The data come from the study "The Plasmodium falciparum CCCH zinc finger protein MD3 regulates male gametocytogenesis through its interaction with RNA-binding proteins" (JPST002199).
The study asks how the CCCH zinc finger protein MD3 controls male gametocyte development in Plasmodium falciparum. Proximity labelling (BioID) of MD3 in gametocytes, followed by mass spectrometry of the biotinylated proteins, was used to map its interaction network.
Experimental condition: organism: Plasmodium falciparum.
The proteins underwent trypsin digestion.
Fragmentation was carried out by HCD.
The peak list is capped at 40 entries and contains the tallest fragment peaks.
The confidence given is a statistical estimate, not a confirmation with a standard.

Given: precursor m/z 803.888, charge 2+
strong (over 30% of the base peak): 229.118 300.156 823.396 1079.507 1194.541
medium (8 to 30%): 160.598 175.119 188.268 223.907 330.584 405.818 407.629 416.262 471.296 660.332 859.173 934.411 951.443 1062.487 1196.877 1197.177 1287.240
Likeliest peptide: IDALDQQYEDQLR
Match probability: 99%
Runners-up: none
Mods: none
Chemical formula: C68H107N19O26
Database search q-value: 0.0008
Fragment assignments: y1 at 175.119; y3 at 416.262; y5 at 660.332; y6 at 823.396; y8 at 1079.507; y9 at 1194.541; b2 at 229.118; b3 at 300.156; y8-NH3 at 1062.487